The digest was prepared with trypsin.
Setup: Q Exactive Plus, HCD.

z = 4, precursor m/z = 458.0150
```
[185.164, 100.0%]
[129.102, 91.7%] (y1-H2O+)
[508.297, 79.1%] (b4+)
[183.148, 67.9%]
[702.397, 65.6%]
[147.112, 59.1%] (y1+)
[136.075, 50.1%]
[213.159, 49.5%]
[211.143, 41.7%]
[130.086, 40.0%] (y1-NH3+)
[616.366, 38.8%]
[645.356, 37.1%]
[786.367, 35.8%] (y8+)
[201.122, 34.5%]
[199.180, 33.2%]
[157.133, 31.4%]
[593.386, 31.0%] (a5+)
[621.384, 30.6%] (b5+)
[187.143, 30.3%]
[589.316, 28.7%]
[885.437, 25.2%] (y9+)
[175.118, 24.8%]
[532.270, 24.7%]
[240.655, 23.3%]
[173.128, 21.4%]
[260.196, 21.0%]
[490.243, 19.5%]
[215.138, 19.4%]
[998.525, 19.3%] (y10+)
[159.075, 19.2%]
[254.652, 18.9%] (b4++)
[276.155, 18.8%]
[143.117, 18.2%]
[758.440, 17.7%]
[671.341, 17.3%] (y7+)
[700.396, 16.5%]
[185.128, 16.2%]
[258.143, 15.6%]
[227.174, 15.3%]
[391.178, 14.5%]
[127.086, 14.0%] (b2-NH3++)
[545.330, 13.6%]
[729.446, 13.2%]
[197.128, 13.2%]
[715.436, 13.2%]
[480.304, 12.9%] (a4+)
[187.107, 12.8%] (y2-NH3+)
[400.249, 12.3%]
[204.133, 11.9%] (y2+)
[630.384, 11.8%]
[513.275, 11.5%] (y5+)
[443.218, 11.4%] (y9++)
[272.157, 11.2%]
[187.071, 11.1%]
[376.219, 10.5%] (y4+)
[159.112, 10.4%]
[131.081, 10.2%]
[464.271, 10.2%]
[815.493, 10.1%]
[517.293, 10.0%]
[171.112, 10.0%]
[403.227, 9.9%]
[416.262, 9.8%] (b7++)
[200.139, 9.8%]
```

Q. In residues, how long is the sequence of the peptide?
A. 17 residues in total.

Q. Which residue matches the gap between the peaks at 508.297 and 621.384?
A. It works out to 113.087, which fits leucine or isoleucine (L/I) (residue mass 113.084).

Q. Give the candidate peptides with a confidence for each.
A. RLTHLPIIVDSAHATGK - 0.99

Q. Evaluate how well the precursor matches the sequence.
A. Theory gives m/z 458.0153; the error is then -0.6 ppm.

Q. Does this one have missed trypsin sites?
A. Number missed: 1, directly after R1.